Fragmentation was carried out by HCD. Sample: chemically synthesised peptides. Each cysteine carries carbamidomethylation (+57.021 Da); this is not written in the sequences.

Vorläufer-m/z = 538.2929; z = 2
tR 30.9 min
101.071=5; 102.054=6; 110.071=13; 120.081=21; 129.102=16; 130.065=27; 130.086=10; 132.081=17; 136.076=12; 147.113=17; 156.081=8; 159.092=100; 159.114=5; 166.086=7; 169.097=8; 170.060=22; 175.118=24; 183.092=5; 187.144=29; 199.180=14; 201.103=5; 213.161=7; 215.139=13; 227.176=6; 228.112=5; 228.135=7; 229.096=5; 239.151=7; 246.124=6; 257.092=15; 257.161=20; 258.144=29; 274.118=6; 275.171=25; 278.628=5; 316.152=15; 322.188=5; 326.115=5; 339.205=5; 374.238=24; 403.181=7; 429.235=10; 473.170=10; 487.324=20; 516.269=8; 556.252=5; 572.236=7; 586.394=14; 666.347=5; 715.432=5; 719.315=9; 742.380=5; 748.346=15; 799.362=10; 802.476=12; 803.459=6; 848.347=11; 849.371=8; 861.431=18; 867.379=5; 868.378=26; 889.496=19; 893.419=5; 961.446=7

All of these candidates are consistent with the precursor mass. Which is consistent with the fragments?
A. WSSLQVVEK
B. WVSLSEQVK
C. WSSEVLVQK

C, that is, WSSEVLVQK. The number of matched b and y ions is 5 for A, 3 for B and 9 for C.

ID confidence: 99%
Marked peaks: 101.071 -> imm. Q | 102.054 -> imm. E | 129.102 -> y1-H2O | 130.086 -> y1-NH3 | 147.113 -> y1 | 159.092 -> imm. W | 246.124 -> a2 | 257.161 -> y2-H2O | 258.144 -> y2-NH3 | 274.118 -> b2 | 275.171 -> y2 | 316.152 -> int SEV | 374.238 -> y3 | 403.181 -> int SSEV | 429.235 -> int SEVL | 487.324 -> y4 | 586.394 -> y5 | 715.432 -> y6 | 802.476 -> y7 | 889.496 -> y8